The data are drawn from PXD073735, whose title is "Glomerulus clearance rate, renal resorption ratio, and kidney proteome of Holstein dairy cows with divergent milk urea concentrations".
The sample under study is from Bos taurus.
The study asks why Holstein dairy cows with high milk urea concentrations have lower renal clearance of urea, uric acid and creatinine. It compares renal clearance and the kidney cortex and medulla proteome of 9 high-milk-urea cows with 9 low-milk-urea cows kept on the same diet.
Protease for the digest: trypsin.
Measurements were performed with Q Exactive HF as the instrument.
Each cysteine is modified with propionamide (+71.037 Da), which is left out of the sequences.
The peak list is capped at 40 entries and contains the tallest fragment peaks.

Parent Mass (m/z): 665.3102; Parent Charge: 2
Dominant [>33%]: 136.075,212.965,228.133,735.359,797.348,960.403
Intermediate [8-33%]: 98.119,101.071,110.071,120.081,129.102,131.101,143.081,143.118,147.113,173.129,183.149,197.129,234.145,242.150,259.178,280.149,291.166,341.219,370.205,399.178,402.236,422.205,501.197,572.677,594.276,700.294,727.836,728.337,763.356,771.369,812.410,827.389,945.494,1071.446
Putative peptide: AAVQYPYDMGSK (almost certain)
Calculated mass: 1328.6071 Da
Explained intensity: 58%
Cleavages seen: 9 of 11
Source protein: Peroxisomal bifunctional enzyme (EHHADH, A0AAA9SND8)
Measured neutral mass: 1328.606 Da
Termini: one end was not made by the enzyme
Peaks accounted for:
y1+	147.113
y2+	234.145
y3+	291.166
y4+	422.205
y6+	700.294
y7+	797.348
y7++	399.178
y8+	960.403
y10++	594.276
b2+	143.081
b3+	242.150
b4+	370.205
y1-H2O+	129.102
y9-NH3+	1071.446
internal VQ	228.133
Imm-Q	101.071
Imm-Y	136.075